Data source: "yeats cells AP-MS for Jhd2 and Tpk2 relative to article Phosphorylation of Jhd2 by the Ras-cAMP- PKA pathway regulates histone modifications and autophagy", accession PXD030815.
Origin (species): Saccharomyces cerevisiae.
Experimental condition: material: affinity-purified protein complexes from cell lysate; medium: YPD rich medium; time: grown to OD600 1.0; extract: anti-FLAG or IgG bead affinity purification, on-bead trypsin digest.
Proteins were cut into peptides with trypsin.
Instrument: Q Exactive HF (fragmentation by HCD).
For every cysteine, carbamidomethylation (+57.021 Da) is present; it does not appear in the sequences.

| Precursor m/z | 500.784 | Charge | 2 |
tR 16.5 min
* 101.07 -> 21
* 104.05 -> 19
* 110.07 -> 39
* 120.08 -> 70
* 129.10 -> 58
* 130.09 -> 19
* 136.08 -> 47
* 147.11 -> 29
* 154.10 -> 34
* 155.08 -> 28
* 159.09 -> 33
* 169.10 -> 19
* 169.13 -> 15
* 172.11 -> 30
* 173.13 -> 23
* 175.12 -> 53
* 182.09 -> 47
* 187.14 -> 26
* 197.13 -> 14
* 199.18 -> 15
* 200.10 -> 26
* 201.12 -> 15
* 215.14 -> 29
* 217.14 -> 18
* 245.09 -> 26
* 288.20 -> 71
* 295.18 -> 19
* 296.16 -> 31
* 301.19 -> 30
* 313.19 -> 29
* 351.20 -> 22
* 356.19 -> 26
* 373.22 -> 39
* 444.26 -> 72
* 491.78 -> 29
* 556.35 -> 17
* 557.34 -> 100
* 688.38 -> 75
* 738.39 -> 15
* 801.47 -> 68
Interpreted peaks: 101.07 (a1); 104.05 (immonium M); 169.10 (int. AP); 172.11 (a2); 175.12 (y1); 182.09 (b2-H2O); 200.10 (b2); 295.18 (b3-H2O); 296.16 (b3-NH3); 313.19 (b3); 356.19 (y3-NH3); 373.22 (y3); 444.26 (y4); 491.78 (precursor-H2O++); 557.34 (y5); 688.38 (y6); 801.47 (y7)
Rank 1: QALMLAPTR (99%)
Modified residues: none
Formula: C43H77N13O12S
Theoretical neutral mass: 999.5535 Da
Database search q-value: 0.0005
Protein match: ATP-dependent RNA helicase eIF4A (TIF1, P10081)
Residues: 92-100
Taxon: Saccharomyces cerevisiae
Measured neutral mass: 999.553 Da
Cleavage: one end was not made by the enzyme